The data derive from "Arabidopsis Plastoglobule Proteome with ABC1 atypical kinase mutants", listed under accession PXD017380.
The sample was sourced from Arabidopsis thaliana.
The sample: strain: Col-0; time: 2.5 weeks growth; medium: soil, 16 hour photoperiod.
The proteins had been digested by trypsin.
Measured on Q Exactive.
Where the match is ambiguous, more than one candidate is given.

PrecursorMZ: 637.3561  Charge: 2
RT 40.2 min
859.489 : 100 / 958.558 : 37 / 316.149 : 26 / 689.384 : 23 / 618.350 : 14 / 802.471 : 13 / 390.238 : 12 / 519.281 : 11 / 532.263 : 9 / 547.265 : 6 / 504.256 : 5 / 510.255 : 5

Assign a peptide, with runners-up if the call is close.
1. DSLVGLAVEAATK | 0.99

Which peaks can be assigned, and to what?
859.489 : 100 y9 / 958.558 : 37 y10 / 316.149 : 26 b3 / 689.384 : 23 y7 / 618.350 : 14 y6 / 802.471 : 13 y8 / 390.238 : 12 y4 / 519.281 : 11 y5 / 532.263 : 9 n/a / 547.265 : 6 n/a / 504.256 : 5 n/a / 510.255 : 5 n/a